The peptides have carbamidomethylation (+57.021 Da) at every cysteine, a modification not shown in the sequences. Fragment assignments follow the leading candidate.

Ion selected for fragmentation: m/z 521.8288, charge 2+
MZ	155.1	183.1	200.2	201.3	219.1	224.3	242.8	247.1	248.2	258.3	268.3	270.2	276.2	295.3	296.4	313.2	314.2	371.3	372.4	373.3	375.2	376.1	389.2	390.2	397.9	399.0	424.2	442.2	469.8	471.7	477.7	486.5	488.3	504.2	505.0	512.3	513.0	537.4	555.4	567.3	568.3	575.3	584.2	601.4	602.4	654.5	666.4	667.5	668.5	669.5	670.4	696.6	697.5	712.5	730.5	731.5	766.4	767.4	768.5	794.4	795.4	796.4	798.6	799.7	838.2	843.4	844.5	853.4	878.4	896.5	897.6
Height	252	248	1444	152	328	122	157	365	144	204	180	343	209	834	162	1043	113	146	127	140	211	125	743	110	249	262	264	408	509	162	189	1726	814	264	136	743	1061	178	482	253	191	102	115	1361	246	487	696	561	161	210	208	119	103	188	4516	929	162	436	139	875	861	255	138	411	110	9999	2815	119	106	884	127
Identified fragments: 276.2 -> y2 +EK, 389.2 -> y3 +L, 488.3 -> y4 +V, 601.4 -> y5 +I, 730.5 -> y6 +E, 843.4 -> y7 +I, 486.5 -> y8²⁺ +K, 200.2 -> b2 +AK, 313.2 -> b3 +I, 442.2 -> b4 +E, 555.4 -> b5 +I, 654.5 -> b6 +V, 767.4 -> b7 +L, 896.5 -> b8 +E, 183.1 -> b2-NH3, 295.3 -> b3-H2O, 424.2 -> b4-H2O, 513.0 -> precursor-H2O²⁺, 390.2 -> y3 M+1, 602.4 -> y5 M+1, 731.5 -> y6 M+1, 768.5 -> b7 M+1, 844.5 -> y7 M+1, 897.6 -> b8 M+1
Proposed peptide: AKIEIVLEK, probability 99%
Modifications: none; Elemental formula: C48H87N11O14; Monoisotopic mass: 1041.6434 Da; Matched intensity: 72%; Bond coverage: 8 of 8; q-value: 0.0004; Taxon: Oryza sativa; Neutral mass: 1041.643 Da; Stretches of unproven order: none

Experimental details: Sample organism: Oryza sativa. Sample conditions: material: undifferentiated cultured cells; extract: tryptic digest. The protein sample was treated with trypsin for digestion. Spectra were acquired on LTQ Orbitrap. The fragment scans are low resolution (about ±0.5 m/z).